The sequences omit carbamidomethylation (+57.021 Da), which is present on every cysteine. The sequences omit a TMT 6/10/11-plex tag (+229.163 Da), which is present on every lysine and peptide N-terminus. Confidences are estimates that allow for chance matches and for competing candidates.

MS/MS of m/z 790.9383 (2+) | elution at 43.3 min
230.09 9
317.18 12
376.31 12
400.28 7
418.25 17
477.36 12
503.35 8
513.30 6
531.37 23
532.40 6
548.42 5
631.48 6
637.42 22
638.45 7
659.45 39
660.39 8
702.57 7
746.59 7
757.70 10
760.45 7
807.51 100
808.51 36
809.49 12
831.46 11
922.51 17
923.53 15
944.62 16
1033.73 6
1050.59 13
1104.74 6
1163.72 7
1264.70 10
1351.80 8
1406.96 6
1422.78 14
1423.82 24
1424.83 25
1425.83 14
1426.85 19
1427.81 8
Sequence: STLQDGLCTK 99%
Cleavages seen: 9 of 9 | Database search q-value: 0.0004 | Species: Pelagomonas calceolata | Order not fixed by the main ion series: none
Fragment ions: y5+ = 807.51, b4+ = 659.45, y5+ isotope = 808.51, b3+ = 531.37, y3+ = 637.42, b2+ = 418.25, y6+ = 922.51, b7+ = 944.62, y7+ = 1050.59, y1+ = 376.31, b1+ = 317.18, y2+ = 477.36, b6+ = 831.46, y9+ = 1264.70, b4+ isotope = 660.39, a3+ = 503.35, a5+ = 746.59, b2-H2O+ = 400.28, y3+ isotope = 638.45, y8+ = 1163.72, b3-H2O+ = 513.30, b8+ = 1104.74, a4+ = 631.48, b3+ isotope = 532.40

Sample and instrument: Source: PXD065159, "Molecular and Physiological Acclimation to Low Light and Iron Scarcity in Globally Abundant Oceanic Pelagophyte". Material from Pelagomonas calceolata was analysed. Proteolysis: trypsin. Run on LTQ Orbitrap Velos, fragmented with CID. Expect fragment mass errors of up to 0.5 m/z.